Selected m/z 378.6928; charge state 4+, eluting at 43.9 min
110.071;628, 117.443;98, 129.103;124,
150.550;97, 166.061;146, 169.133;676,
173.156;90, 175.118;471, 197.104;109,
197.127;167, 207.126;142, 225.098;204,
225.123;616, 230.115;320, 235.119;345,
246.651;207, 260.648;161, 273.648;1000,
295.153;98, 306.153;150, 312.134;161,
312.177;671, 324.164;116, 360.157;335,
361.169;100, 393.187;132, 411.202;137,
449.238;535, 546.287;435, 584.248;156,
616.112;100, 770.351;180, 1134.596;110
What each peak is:
273.648,y4++
169.133,a2+
312.177,y2+
110.071,immonium H
225.123,y3++
449.238,y3+
175.118,y1+
546.287,y4+
235.119,int(PH)
225.098,int(SH)
197.127,b2+
260.648,b5++
306.153,int(VSH-H2O)
324.164,int(VSH)
197.104,int(SH-CO)
295.153,y2-NH3+
Candidates, best first: {"PVVSHSPFDPHHR": "confident, 99%"}
Modified residues: none; Calculated monoisotopic mass: 1510.7429 Da; Mass error: -0.6 ppm; From protein: Nuclear receptor corepressor 1 (Ncor1, Q5RIM6); Position in protein: 1548-1560; Protein's organism: Mus musculus; Measured neutral mass: 1510.742 Da; Residues whose order the peaks leave open: P1-V2, V3-H5, S6-D9

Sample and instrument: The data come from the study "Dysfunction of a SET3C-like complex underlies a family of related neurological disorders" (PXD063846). The sample under study is from Mus musculus. Digestion enzyme: trypsin. Note that fragmentation was by HCD.